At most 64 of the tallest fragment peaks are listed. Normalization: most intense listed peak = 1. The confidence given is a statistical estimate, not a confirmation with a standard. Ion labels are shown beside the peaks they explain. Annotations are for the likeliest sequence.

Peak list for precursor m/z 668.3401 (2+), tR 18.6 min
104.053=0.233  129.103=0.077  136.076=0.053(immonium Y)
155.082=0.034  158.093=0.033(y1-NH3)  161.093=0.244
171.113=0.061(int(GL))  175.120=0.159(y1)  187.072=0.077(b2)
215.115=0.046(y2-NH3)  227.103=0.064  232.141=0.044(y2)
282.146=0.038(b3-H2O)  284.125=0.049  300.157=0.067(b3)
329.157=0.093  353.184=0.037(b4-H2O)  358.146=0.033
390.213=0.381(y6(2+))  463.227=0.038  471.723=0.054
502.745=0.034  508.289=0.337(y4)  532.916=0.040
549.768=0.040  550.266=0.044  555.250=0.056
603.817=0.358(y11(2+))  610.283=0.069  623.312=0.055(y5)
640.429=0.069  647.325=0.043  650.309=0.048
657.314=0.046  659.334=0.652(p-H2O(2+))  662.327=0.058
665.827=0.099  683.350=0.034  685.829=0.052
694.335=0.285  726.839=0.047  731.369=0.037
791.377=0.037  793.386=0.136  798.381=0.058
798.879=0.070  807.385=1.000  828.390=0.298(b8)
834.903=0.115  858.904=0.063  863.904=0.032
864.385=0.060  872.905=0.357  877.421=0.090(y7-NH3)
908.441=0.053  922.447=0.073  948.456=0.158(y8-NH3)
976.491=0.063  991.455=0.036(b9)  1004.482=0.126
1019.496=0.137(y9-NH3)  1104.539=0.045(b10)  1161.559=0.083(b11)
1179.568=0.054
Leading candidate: EGLAADRDYLGR - firm
Elemental formula: C56H90N18O20; Theoretical neutral mass: 1334.6579 Da; Precursor mass error: +5.8 ppm; Bonds covered: 9 of 11; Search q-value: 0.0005; Residues the ladder does not order: A4-D6

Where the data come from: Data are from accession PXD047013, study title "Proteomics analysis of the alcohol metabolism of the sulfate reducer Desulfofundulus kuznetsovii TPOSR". The analysed material came from Desulfofundulus sp. TPOSR. Digestion enzyme: trypsin. The spectra come from Orbitrap Exploris 480, and fragmentation was by HCD.